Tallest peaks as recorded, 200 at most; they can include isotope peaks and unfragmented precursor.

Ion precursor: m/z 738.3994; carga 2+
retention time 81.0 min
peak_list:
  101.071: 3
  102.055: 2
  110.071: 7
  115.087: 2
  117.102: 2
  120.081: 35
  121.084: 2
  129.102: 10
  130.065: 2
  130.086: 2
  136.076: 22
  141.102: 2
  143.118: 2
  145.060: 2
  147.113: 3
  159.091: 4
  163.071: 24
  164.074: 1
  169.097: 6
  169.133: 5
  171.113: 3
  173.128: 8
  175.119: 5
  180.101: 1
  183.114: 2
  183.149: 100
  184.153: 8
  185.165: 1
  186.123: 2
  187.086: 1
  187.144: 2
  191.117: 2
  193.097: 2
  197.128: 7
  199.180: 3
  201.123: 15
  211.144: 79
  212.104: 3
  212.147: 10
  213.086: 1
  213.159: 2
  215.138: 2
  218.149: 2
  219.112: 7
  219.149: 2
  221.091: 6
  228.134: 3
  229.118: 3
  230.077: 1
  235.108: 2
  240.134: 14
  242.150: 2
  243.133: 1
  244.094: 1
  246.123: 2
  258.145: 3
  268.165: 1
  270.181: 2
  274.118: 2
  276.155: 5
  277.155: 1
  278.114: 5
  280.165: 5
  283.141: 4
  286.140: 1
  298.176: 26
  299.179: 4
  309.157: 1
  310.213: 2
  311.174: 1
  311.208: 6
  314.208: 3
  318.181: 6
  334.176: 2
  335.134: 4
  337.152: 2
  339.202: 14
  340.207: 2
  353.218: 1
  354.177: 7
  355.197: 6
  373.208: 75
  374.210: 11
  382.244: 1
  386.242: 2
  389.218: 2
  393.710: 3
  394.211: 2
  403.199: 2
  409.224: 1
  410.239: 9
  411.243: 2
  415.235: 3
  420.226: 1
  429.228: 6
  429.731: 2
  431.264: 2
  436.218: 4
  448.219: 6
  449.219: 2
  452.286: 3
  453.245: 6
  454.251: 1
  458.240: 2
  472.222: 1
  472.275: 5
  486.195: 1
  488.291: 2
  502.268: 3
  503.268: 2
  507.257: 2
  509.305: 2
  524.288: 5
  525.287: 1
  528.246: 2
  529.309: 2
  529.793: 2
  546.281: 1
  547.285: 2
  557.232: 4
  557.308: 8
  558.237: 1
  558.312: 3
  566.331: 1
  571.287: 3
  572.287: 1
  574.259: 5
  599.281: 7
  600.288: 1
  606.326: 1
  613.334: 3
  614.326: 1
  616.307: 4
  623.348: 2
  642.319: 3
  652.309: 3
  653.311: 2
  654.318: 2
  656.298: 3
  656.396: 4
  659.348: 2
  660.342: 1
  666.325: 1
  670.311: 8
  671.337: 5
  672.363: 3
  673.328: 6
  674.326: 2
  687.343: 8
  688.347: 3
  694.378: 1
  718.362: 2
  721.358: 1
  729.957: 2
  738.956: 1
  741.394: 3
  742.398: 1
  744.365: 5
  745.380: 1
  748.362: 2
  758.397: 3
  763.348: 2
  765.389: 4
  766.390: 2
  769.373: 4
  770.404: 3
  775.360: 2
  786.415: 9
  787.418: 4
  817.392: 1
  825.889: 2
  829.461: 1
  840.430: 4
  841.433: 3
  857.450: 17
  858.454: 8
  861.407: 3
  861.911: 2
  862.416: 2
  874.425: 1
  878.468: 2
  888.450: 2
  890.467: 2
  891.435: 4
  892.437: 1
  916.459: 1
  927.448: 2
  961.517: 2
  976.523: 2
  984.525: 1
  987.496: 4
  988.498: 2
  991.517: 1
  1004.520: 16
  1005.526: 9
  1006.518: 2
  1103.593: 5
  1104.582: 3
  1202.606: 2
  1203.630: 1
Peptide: IGYNPAAVAFVPISG (0.99)
Bonds covered: 11 of 14
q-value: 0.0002
Protein: Elongation factor 1-alpha 1 (eEF1alpha1, P08736)
Protein positions: 181-195
Order not fixed by the main ion series: I1-G2, P5-A6, S14-G15
Assigned peaks:
immonium F: 120.081
immonium F iso1: 121.084
immonium Y: 136.076
a2: 143.118
y2-H2O: 145.060
y2: 163.071
y2 iso1: 164.074
b2: 171.113
PAA internal: 240.134
AAV internal: 242.150
y3-H2O: 258.145
y3: 276.155
PIS-H2O internal: 280.165
NPA internal: 283.141
PIS internal: 298.176
PIS internal iso1: 299.179
VPI internal: 310.213
VAF internal: 318.181
b3: 334.176
GYN internal: 335.134
PAAV internal: 339.202
PAAV internal iso1: 340.207
NPAA internal: 354.177
y4-H2O: 355.197
y4: 373.208
y4 iso1: 374.210
AVAF internal: 389.218
PAAVA internal: 410.239
PAAVA internal iso1: 411.243
AFVP internal: 415.235
a4: 420.226
b4: 448.219
b4 iso1: 449.219
y5: 472.275
b5-NH3: 528.246
PAAVAF internal: 557.308
PAAVAF internal iso1: 558.312
b6-NH3: 599.281
b6-NH3 iso1: 600.288
b6: 616.307
a7: 659.348
b7: 687.343
b7 iso1: 688.347
b8: 786.415
b8 iso1: 787.418
a9: 829.461
b9-NH3: 840.430
b9-NH3 iso1: 841.433
b9: 857.450
b9 iso1: 858.454
a10: 976.523
b10-NH3: 987.496
b10-NH3 iso1: 988.498
b10: 1004.520
b10 iso1: 1005.526
b11: 1103.593

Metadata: Sampled organism(s): Drosophila melanogaster. The peptides come from proteins digested with trypsin. Instrument and fragmentation method: Q Exactive, HCD.